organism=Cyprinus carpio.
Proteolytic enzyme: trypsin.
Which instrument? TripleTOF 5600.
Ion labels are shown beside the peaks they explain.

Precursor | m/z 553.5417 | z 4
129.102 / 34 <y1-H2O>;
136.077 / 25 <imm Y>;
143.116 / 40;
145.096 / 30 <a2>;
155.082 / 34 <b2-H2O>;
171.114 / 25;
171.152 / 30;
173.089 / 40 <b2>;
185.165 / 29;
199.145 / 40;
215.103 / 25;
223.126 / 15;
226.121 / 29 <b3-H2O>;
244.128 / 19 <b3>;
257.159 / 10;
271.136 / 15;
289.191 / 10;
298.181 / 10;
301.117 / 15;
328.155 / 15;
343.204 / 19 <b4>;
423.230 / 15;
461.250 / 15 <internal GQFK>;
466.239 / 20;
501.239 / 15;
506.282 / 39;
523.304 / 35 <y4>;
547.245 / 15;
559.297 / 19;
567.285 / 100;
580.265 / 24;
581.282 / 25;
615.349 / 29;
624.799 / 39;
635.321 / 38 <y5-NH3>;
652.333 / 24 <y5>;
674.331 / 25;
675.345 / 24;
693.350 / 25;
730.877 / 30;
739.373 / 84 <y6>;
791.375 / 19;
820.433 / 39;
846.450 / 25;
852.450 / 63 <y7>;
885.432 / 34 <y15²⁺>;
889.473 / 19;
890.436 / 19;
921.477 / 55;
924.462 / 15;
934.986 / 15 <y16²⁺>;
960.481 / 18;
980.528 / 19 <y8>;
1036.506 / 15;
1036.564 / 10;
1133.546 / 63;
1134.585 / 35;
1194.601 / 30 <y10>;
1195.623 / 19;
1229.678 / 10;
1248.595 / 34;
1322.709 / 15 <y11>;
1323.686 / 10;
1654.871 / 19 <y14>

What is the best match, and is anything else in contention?
ATAVVDGQFKDVQLSEYRGK [0.99]

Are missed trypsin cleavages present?
2 (after K10 and R18).

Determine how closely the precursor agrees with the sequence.
The calculated m/z is 553.5406, so the error is +2.1 ppm.

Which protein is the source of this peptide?
Peroxiredoxin-2 (A0A8C2H773), residues 71 to 90; the same sequence is also encoded elsewhere (other genes: 2).